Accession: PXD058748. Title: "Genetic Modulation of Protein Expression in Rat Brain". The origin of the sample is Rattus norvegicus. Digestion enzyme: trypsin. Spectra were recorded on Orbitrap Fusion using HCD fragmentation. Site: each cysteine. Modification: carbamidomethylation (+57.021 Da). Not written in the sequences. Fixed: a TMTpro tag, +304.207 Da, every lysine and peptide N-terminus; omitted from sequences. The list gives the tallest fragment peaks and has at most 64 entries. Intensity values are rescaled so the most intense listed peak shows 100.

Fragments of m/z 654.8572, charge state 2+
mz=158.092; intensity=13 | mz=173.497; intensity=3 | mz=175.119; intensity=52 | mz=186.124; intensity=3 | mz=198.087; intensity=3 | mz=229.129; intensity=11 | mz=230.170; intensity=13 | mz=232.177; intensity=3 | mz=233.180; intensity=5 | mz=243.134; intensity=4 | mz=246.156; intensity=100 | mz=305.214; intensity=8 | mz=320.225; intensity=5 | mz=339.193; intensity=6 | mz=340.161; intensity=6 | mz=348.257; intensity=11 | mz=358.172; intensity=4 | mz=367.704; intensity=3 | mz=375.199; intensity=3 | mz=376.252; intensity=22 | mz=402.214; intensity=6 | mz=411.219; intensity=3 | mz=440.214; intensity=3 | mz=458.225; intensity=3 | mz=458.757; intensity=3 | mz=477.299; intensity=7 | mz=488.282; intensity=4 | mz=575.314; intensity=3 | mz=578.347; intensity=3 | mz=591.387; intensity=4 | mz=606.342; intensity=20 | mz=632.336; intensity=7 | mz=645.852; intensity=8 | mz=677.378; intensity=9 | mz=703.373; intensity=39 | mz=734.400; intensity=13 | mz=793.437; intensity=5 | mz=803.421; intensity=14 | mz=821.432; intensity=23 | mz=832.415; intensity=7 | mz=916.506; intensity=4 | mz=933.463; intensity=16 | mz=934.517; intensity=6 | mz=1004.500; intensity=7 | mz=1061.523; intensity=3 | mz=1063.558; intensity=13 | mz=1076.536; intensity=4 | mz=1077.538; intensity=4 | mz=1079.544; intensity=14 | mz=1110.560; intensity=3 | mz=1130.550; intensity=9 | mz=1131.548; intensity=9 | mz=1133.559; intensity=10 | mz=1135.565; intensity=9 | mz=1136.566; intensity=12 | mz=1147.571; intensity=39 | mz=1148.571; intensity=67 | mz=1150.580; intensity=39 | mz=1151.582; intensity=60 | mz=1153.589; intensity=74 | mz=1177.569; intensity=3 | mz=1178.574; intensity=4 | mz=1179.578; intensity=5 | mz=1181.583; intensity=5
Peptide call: ATEAGSLEAR
Est. probability: 99%
Mods: only the fixed ones | Elemental formula: C48[13C]7H94N14[15N]2O20 | Calculated monoisotopic mass: 1307.7006 Da | Intensity explained: 49% | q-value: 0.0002 | Source protein: Rho guanine nucleotide exchange factor 2 (Arhgef2, Q5FVC2) | Residues: 828-837 | Protein's organism: Rattus norvegicus | Neutral mass: 1307.700 Da | Residues the ladder does not order: none
Fragment matches: 246.156 y2; 175.119 y1; 703.373 y7; 821.432 b6; 376.252 b1; 606.342 b3; 933.463 y9; 803.421 b6-H2O; 1063.558 b8; 734.400 b5; 158.092 y1-NH3; 348.257 a1; 229.129 y2-NH3; 677.378 b4; 305.214 intact tag; 645.852 precursor-H2O++; 477.299 b2; 832.415 y8; 632.336 y6; 934.517 b7; 793.437 a6; 488.282 y4; 243.134 internal LE; 358.172 y3-NH3; 916.506 b7-H2O; 375.199 y3; 578.347 a3; 575.314 y5